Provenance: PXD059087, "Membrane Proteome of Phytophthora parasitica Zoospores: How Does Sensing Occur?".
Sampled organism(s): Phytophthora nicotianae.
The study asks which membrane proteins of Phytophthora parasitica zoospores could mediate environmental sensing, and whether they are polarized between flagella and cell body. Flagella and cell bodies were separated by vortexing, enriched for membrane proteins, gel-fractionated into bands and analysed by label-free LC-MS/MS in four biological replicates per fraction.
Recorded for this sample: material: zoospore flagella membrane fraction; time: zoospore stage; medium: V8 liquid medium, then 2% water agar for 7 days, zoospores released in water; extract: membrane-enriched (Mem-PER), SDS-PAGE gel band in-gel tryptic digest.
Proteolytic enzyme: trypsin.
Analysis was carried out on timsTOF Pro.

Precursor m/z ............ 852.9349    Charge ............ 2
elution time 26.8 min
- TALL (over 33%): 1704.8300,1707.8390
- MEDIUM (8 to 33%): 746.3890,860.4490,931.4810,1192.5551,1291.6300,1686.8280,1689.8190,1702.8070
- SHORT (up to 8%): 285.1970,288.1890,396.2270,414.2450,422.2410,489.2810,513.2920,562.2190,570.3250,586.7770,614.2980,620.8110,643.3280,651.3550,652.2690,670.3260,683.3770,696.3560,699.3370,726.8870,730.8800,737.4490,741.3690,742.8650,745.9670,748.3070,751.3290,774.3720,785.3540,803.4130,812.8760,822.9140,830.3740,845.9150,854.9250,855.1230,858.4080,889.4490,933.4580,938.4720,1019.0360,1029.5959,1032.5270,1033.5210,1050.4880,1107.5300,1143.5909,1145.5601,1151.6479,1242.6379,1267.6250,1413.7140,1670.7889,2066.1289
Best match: VNTVVC(cam)TAGGWAGGSIR
Probability: 99%
Runners-up: none in contention
Modifications: carbamidomethylation on C6; Chemical formula: C72H117N23O23S; Mass error: +8.2 ppm; Share of listed intensity explained: 21%; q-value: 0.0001; Neutral mass: 1703.855 Da
Interpreted peaks: y5 at 489.28 | y7 at 746.39 | y8 at 803.41 | y9 at 860.45 | y10 at 931.48 | y11 at 1032.53 | y12 at 1192.56 | y13 at 1291.63 | b7 at 774.37 | b11 at 1145.56 | y4-H2O at 414.25 | b4-H2O at 396.23